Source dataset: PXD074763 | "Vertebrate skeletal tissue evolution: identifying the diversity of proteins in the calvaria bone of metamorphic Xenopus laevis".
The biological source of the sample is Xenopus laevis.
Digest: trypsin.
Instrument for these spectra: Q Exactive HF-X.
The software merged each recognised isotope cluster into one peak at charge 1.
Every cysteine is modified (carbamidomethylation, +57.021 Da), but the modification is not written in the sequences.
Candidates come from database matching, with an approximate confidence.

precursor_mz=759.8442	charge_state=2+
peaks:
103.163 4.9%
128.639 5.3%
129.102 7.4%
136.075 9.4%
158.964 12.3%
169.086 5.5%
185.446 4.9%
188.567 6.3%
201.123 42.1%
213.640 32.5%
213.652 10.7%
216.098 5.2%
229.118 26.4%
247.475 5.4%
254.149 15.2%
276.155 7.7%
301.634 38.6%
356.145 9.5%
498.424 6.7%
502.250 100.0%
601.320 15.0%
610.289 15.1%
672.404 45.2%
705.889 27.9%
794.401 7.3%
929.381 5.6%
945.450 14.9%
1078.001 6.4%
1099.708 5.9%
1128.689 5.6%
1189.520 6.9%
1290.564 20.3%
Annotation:
mz,ion
276.16,y2
502.25,y4
601.32,y5
945.45,y8
1189.52,y10
1290.56,y11
229.12,b2
129.10,y1-H2O
201.12,a2
216.10,int TN
356.15,int PEE
Suggested sequence: VETDETNEVPEEK
Conf.: 99%
Calculated mass: 1517.6733 Da
Error: +0.4 ppm
Cleavages seen: 6 of 12
Protein match: LCCL domain-containing protein (XELAEV_18022646mg, A0A974D3H8)
Location: 245-257